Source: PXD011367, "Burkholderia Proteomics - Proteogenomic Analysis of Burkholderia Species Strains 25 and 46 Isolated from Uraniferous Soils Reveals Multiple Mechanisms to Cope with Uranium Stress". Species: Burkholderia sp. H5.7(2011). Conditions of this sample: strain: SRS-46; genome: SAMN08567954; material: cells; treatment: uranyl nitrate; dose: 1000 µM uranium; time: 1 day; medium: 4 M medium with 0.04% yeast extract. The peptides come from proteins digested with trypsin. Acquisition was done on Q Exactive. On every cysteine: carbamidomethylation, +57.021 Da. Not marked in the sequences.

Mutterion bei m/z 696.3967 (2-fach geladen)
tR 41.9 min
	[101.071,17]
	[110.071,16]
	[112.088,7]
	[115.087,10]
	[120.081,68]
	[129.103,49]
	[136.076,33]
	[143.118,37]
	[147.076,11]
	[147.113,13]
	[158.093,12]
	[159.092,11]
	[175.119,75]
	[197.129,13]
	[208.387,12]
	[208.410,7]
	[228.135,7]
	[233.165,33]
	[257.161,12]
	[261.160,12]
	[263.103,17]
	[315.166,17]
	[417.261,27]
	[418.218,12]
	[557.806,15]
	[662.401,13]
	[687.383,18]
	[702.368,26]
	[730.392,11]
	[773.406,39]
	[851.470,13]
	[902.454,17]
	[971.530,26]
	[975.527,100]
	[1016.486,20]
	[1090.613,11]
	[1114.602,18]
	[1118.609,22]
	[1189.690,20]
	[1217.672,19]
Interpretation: FIRPSELAGFVR, confident
Molecular formula: C65H102N18O16 | Calculated monoisotopic mass: 1390.7721 Da | Precursor error: +4.8 ppm | Intensity explained: 54% | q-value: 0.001
Marked peaks:
y1 175.12
y6 662.40
y9 975.53
b2 261.16
b3 417.26
b6 730.39
b9 971.53
b10 1118.61
b11 1217.67
y1-NH3 158.09
y2-NH3 257.16
y10-NH3 1114.60
y10-NH3^2+ 557.81
a2 233.17
a10 1090.61
precursor-H2O^2+ 687.38
immonium R-NH3 112.09
immonium F 120.08